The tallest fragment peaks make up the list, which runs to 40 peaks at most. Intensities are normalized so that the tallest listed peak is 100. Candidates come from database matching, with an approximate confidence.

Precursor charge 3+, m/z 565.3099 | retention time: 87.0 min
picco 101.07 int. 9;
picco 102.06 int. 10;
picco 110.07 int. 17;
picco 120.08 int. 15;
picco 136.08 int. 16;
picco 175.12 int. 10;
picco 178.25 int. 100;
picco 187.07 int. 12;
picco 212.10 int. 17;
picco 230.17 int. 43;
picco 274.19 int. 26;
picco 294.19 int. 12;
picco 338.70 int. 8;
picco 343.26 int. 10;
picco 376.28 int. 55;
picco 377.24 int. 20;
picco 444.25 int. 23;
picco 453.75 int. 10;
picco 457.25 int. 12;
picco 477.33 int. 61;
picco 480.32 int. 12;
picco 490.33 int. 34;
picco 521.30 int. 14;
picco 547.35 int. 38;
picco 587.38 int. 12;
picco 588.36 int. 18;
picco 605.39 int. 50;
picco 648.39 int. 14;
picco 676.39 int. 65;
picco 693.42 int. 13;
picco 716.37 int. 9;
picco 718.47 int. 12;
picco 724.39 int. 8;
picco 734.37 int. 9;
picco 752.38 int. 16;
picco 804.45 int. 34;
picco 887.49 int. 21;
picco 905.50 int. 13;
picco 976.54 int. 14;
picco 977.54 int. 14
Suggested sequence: [+229.1629]-GTYNSIIQAAGDVR
Confidence: 90%
Modified residues: a TMT 6/10/11-plex tag on the N-terminus
Theoretical neutral mass: 1692.8998 Da
Error: +4.8 ppm
Intensity explained: 15%
Protein's organism: Desulfitobacterium hafniense
Precursor neutral mass: 1692.908 Da
Labelled peaks: 230.17 whole tag, 274.19 y2, 136.08 immonium Y, 752.38 b5, 175.12 y1, 716.37 y7, 734.37 b5-H2O, 101.07 immonium Q

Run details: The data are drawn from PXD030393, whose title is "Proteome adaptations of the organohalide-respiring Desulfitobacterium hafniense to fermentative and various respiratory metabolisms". The sample was sourced from Desulfitobacterium hafniense DCB-2. Sample details: strain: DCB-2; material: cells; extract: OFF-Gel peptide fraction; fraction: 04. Digestion was done with trypsin. How were the spectra acquired? On Orbitrap Fusion Lumos, using HCD.